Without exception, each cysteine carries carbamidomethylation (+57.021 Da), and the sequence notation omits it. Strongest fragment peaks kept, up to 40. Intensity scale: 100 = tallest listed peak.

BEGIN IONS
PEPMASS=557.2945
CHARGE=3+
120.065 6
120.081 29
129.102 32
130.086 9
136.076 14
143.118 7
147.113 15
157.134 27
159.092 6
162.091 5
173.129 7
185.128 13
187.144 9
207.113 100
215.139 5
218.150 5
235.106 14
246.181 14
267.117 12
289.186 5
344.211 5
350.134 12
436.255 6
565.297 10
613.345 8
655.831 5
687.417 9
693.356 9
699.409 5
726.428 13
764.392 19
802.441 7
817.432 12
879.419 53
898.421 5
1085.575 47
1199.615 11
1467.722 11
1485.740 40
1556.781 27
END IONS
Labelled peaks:
m/z 147.113: y(1)
m/z 246.181: y(2)
m/z 687.417: y(6)
m/z 344.211: y(6)^2
m/z 802.441: y(7)
m/z 1085.575: y(9)
m/z 1199.615: y(10)
m/z 1485.740: y(13)
m/z 1556.781: y(14)
m/z 185.128: b(2)
m/z 129.102: y(1)-H2O
m/z 130.086: y(1)-NH3
m/z 655.831: y(11)-NH3^2
m/z 1467.722: y(13)-H2O
m/z 157.134: a(2)
m/z 159.092: Imm-W
Peptide call: LAGTQNPWDGRVEVK (firm)
Matched intensity: 43%
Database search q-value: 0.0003
From protein: SRCR domain-containing protein (NEMVEDRAFT_v1g114476, A7SDU8)

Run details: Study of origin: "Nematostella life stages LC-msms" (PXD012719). The sample was prepared from Nematostella vectensis. Digestion of the proteins employed trypsin. The spectra were recorded on Q Exactive. Note that fragments of known charge are reported as if singly charged.